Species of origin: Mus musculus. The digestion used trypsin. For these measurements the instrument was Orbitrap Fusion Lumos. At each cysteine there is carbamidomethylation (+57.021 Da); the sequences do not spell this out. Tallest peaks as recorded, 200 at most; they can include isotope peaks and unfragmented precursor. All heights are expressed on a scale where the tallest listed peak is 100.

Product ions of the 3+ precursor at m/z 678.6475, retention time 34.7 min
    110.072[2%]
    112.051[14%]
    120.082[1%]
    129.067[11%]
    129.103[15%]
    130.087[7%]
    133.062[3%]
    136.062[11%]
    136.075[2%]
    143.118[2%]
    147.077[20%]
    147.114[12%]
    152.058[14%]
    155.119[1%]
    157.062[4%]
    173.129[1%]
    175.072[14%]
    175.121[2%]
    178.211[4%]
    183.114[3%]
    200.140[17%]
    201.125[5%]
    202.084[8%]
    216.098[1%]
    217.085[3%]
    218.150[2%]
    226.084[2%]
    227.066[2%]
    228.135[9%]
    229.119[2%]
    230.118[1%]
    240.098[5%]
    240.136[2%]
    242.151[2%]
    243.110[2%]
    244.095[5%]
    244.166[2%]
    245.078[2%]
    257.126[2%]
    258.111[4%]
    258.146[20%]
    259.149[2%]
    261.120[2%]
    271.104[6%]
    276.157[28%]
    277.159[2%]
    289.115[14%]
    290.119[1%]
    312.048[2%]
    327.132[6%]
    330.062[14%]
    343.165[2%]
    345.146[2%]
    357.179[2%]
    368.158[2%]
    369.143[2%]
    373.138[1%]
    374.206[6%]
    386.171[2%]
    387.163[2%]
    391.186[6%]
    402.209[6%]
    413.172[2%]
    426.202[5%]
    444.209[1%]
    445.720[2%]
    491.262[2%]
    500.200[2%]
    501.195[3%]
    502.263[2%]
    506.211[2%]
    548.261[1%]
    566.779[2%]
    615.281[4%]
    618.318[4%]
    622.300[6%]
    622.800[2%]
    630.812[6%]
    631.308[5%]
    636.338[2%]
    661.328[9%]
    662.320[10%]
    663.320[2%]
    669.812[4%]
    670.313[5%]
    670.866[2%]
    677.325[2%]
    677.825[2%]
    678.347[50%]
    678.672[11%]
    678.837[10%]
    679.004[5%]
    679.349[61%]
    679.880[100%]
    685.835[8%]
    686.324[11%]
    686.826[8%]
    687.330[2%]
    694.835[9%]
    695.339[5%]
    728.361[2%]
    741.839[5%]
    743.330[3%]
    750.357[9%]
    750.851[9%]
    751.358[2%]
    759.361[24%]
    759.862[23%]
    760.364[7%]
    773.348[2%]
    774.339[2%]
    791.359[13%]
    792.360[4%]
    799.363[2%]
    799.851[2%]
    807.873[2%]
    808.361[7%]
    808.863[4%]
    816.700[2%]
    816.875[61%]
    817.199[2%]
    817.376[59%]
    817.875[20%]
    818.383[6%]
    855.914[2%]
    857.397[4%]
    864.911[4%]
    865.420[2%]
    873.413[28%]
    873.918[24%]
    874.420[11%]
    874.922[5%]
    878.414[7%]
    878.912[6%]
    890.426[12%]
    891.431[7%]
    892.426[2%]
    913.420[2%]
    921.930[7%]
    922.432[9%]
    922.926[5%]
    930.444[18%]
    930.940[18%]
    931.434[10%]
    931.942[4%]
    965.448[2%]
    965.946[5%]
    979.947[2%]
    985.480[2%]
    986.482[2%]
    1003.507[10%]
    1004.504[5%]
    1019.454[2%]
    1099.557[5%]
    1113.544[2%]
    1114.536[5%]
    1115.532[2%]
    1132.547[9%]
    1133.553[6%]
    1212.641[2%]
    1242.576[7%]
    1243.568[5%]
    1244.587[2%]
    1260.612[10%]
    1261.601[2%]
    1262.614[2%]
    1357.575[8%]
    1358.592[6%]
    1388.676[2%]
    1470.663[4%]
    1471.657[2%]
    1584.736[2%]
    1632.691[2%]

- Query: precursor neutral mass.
  (m/z − 1.00728) × 3 = 2032.921 Da.

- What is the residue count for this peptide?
  Length: 17 residues.

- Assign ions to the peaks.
  y1 +K at 147.114, y2 +E at 276.157, y3 +D at 391.186, y4 +D at 506.211, y5 +R at 662.320, y6 +E at 791.359, y7 +V at 890.426, y7++ at 445.720, y8 +L at 1003.507, y8++ at 502.263, y9 +E at 1132.547, y9++ at 566.779, y10 +Q at 1260.612, y10++ at 630.812, y11 +Q at 1388.676, y11++ at 694.835, y12++ +E at 759.361, y13++ +D at 816.875, y14++ +L at 873.413, y15++ +N at 930.444, b2 +SS at 175.072, b3 +N at 289.115, b7 at 774.339, y1-H2O at 129.103, y1-NH3 at 130.087, y2-H2O at 258.146, y6-H2O at 773.348, y8-NH3 at 986.482, y9-H2O at 1114.536, y10-NH3++ at 622.300, y11-H2O++ at 685.835, y11-NH3++ at 686.324, y12-H2O++ at 750.357, y13-H2O++ at 807.873, y13-NH3++ at 808.361, y14-NH3++ at 864.911, y15-NH3++ at 921.930, y16-NH3++ at 965.448, b2-H2O at 157.062, b3-H2O at 271.104, b5-NH3 at 500.200, a2 at 147.077, a3 at 261.120, internal NL-CO at 200.140, internal LD-CO at 201.125, internal SN at 202.084, internal DE-CO at 217.085, internal DE-H2O at 227.066, internal NL at 228.135, internal LD at 229.119, internal EQ-H2O at 240.098, internal DE at 245.078, internal QQ at 257.126, internal EQ at 258.111, internal NLD at 343.165, internal EQQ-H2O at 368.158, internal DEQ at 373.138, internal EQQ at 386.171, internal RDD at 387.163, internal DEQQ at 501.195, y2-H2O M+1 at 259.149, y2 M+1 at 277.159, b3 M+1 at 290.119, y10-NH3++ M+1 at 622.800, y10++ M+1 at 631.308, y5 M+1 at 663.320, y11-NH3++ M+1 at 686.826, y11-NH3++ M+2 at 687.330, y11++ M+1 at 695.339, y12++ M+1 at 759.862, y12++ M+2 at 760.364, y6 M+1 at 792.360, y13-NH3++ M+1 at 808.863, y13++ M+1 at 817.376, y13++ M+2 at 817.875, y13++ M+3 at 818.383, y14-NH3++ M+1 at 865.420, y14++ M+1 at 873.918, y14++ M+2 at 874.420, y14++ M+3 at 874.922, y7 M+1 at 891.431, y15-NH3++ M+1 at 922.432, y15-NH3++ M+2 at 922.926, y15++ M+1 at 930.940, y15++ M+2 at 931.434, y15++ M+3 at 931.942, y16-NH3++ M+1 at 965.946, y8 M+1 at 1004.504, y9-H2O M+1 at 1115.532, y9 M+1 at 1133.553

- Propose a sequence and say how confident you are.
  1. SSNLDEQQELVERDDEK - almost certain

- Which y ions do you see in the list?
  y1, y2, y3, y4, y5, y6, y7, y8, y9, y10, y11, y12, y13, y14 and y15.